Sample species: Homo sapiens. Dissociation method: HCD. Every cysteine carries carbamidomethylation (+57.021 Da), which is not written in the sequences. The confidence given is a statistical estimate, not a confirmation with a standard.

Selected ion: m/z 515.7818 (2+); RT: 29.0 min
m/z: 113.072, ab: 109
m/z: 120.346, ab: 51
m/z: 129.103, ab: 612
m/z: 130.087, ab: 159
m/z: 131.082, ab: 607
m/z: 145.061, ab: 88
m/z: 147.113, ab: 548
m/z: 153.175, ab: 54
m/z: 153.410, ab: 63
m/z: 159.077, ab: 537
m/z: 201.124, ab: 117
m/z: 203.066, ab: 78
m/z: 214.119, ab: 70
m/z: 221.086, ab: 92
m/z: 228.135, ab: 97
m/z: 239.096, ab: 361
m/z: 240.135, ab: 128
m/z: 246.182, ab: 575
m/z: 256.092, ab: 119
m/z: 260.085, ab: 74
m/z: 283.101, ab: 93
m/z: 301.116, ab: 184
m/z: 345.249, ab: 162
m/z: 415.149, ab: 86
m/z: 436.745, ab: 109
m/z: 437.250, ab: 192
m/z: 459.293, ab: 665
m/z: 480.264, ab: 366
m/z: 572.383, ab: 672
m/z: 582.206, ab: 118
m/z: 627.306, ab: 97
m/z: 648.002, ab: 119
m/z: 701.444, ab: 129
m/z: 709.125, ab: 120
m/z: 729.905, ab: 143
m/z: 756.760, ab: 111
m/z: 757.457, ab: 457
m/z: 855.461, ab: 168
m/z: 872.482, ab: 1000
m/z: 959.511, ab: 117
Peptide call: ASN(+0.98)GQINVVK - confident
Modified residues: deamidation on N3 | Elemental formula: C43H75N13O16 | Calculated monoisotopic mass: 1029.5455 Da | Precursor error: +3.5 ppm | Bonds covered: 7 of 9 | Source protein: Serine/threonine-protein phosphatase 6 regulatory ankyrin repeat subunit B (ANKRD44, Q8N8A2) | Location: 214-223 | Observed mass: 1029.549 Da | Order taken from the database: G4-I6
Fragment assignments: y1 +K at 147.113; y2 +V at 246.182; y3 +V at 345.249; y4 +N at 459.293; y7 +GQI at 757.457; y8 +N(+0.98) at 872.482; y8(2+) at 436.745; y9 +S at 959.511; y9(2+) at 480.264; b2 +AS at 159.077; y1-H2O at 129.103; y1-NH3 at 130.087; y8-NH3 at 855.461; b3-H2O at 256.092; a2 at 131.082; int. SN(+0.98) at 203.066; int. NV at 214.119; int. IN at 228.135; int. N(+0.98)GQ at 301.116